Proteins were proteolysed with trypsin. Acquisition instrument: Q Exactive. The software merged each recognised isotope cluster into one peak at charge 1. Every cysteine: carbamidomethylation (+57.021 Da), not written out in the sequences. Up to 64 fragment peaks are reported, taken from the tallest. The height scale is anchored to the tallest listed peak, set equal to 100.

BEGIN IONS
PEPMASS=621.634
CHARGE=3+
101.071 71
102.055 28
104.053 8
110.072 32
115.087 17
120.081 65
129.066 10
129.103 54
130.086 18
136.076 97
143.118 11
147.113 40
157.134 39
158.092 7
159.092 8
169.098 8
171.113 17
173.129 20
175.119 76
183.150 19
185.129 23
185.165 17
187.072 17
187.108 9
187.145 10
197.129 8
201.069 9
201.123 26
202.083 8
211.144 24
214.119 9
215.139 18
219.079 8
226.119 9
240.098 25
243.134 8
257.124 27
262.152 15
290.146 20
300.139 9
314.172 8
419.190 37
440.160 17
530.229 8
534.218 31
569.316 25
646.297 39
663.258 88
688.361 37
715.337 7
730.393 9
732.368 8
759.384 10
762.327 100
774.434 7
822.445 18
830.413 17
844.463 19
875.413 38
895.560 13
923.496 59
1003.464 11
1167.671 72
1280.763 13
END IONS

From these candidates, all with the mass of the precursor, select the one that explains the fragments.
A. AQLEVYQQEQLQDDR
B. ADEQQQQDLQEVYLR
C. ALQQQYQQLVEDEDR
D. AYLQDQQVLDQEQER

Select C (ALQQQYQQLVEDEDR).

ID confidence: secure, 99%
Peak assignments: 101.07 (Q immonium), 102.06 (E immonium), 136.08 (Y immonium), 157.13 (a2), 158.09 (y1-NH3), 175.12 (y1), 185.13 (b2), 290.15 (y2), 419.19 (y3), 534.22 (y4), 663.26 (y5), 715.34 (b6-NH3), 732.37 (b6), 762.33 (y6), 875.41 (y7), 1003.46 (y8)